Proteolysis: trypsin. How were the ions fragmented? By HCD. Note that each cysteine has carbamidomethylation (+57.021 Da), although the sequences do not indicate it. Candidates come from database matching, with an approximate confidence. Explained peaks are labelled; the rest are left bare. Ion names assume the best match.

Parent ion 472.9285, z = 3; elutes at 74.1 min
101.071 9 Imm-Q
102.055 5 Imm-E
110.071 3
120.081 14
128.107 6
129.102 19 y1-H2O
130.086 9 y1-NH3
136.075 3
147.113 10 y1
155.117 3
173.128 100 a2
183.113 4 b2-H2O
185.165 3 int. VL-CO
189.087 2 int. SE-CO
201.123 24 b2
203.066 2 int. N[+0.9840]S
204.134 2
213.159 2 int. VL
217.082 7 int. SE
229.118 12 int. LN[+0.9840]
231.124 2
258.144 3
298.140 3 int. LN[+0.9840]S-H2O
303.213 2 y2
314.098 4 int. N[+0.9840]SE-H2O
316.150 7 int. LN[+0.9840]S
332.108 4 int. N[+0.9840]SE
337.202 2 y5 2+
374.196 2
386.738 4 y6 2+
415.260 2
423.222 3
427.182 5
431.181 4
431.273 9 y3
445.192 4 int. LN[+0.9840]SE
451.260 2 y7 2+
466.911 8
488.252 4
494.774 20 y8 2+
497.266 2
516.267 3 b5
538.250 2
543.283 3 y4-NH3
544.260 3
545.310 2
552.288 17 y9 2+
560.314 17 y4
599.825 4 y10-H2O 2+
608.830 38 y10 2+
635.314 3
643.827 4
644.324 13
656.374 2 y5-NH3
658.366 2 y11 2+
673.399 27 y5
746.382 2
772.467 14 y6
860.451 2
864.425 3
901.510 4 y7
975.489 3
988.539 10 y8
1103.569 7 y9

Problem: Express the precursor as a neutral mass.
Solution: Mass (neutral) 1415.764 Da, computed as (m/z − 1.00728) × 3.

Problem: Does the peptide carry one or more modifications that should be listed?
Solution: Yes. What should be reported: deamidation on N4.

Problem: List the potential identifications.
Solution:
* TVLN[+0.9840]SEVLEQRK [very strong]

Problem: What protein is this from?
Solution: Shootin-1 (SHTN1, A0MZ66), residues 187 to 198.

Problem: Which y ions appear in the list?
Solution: y1, y2, y3, y4, y5, y6, y7, y8, y9, y10 and y11.